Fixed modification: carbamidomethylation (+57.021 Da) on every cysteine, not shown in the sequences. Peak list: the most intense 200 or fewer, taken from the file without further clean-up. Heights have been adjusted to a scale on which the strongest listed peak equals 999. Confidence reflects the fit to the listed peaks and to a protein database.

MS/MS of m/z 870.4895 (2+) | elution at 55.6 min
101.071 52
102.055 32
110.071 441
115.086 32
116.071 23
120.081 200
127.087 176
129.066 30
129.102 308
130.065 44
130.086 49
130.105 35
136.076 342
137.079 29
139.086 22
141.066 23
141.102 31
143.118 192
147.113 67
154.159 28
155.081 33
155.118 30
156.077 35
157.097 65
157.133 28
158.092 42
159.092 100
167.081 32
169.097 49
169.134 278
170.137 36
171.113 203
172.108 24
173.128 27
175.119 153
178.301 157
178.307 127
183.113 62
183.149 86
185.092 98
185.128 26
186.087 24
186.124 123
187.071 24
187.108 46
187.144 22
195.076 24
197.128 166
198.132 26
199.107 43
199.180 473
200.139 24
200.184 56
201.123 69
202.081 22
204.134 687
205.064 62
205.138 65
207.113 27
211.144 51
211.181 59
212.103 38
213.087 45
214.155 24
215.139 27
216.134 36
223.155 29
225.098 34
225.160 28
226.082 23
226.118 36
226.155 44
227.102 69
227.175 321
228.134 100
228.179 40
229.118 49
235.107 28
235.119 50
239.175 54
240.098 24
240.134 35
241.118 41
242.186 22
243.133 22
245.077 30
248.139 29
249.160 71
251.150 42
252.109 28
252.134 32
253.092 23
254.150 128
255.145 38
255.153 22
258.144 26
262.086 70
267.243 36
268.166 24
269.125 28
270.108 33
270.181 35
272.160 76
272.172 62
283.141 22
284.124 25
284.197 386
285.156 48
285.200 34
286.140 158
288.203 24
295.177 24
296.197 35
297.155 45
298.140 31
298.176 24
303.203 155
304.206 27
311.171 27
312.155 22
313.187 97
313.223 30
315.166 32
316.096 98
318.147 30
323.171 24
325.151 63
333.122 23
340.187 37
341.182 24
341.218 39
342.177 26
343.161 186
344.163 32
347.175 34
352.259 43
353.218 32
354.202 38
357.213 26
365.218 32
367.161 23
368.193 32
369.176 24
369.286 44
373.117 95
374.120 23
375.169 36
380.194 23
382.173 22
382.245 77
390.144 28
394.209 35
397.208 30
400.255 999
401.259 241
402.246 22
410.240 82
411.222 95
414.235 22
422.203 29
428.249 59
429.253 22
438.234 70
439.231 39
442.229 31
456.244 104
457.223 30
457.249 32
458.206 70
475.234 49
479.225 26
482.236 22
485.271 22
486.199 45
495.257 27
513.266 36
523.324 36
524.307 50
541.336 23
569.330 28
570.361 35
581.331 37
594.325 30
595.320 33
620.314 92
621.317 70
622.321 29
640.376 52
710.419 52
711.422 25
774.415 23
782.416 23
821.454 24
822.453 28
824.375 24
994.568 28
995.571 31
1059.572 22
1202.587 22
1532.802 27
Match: ILGLGDLGVQGM(ox)GIPVGK
Confidence: 0.90
Formula: C77H134N20O23S
Intensity explained: 40%
Backbone bonds with an ion: 9 of 17
From protein: Malic enzyme (O3P69_009374, A0AAW0SV84)
Protein positions: 190-207
Protein's organism: Scylla paramamosain
Neutral mass: 1738.964 Da
Order not shown by the fragments: L4-D6, L7-Q10, G11-M12, G13-I14
Identified fragments:
m/z 400.255: y4
m/z 204.134: y2
m/z 199.180: a2
m/z 284.197: b3
m/z 227.175: b2
m/z 129.102: y1-H2O
m/z 401.259: y4 13C
m/z 343.161: int GLGD
m/z 286.140: int LGD
m/z 303.203: y3
m/z 254.150: int PVG
m/z 186.124: y2-H2O
m/z 228.134: int GLG
m/z 382.245: y4-H2O
m/z 262.086: int GM(ox)G
m/z 147.113: y1
m/z 205.138: y2 13C
m/z 200.184: a2 13C
m/z 710.419: y8-CH4SO
m/z 101.071: imm(Q)
m/z 130.086: y1-NH3
m/z 285.156: int GVQ
m/z 187.108: y2-NH3
m/z 228.179: b2 13C
m/z 341.218: int LGLG
m/z 375.169: int GM(ox)GI
m/z 570.361: y6
m/z 270.181: int LGV
m/z 130.105: y1-H2O 13C
m/z 285.200: b3 13C
m/z 344.163: int GLGD 13C
m/z 995.571: y11-CH4SO 13C
m/z 318.147: int M(ox)GI
m/z 994.568: y11-CH4SO
m/z 569.330: b6
m/z 390.144: int QGM(ox)G
m/z 304.206: y3 13C
m/z 342.177: int GVQG
m/z 711.422: y8-CH4SO 13C
m/z 268.166: int GIP
m/z 541.336: a6
m/z 333.122: int QGM(ox)
m/z 774.415: y8
m/z 255.153: int PVG 13C

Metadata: The biological material was derived from Scylla paramamosain. Enzyme used for proteolysis: trypsin. The instrument in this experiment was Orbitrap Fusion Lumos; ions were fragmented by HCD.